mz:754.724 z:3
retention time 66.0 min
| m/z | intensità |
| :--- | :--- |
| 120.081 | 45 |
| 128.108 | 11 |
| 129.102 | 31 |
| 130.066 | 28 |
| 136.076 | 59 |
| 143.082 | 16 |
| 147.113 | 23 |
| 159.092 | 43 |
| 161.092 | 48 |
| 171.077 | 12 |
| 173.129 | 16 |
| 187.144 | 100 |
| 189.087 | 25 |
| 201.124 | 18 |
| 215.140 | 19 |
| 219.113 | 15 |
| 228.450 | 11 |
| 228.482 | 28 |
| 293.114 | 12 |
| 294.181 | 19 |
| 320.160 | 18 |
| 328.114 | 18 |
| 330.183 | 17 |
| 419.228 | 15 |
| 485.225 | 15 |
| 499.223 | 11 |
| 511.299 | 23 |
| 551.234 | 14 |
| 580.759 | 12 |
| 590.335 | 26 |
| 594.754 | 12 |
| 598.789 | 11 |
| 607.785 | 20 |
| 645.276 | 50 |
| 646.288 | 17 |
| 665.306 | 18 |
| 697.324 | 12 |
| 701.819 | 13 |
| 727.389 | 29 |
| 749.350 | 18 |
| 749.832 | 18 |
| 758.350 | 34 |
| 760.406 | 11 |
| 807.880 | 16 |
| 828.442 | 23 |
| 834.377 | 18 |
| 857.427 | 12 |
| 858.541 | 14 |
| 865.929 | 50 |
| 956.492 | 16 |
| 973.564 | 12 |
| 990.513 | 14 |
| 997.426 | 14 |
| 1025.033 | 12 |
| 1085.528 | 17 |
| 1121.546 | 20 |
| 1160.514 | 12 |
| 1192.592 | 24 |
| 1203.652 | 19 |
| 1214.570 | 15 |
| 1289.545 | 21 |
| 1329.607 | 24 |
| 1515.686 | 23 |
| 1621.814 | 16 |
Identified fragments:
y1 +K: 147.113
y8: 858.541
y9 +D: 973.564
y11 +TE: 1203.652
y16++: 865.929
b2 +VT: 201.124
b4 +FA: 419.228
y1-H2O: 129.102
b3-H2O: 330.183
a2: 173.129
immonium F: 120.081
Candidate: VTFALPDDAETEDTGVLNVKK (prob. 90%)
PTMs: none | Molecular formula: C99H160N24O36 | Explained intensity: 19% | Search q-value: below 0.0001 | Protein: U3 small nucleolar ribonucleoprotein protein MPP10 (MPHOSPH10, O00566) | Location: 331-351 | Protein's organism: Homo sapiens | Order taken from the database: V1-T2, F3-A4, P6-E10, T11-E12, T14-K20

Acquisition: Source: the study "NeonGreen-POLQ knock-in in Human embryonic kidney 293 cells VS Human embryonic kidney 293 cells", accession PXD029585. Taxon: Homo sapiens. Nuclear extracts (5 mg) immunoprecipitated with mNeonGreen-Trap magnetic agarose beads, on-bead trypsin/LysC digestion, C18 StageTip desalting; label-free nanoLC-MS/MS on Orbitrap Exploris 480. Digestion: trypsin. How were the spectra acquired? On Orbitrap Exploris 480, using HCD.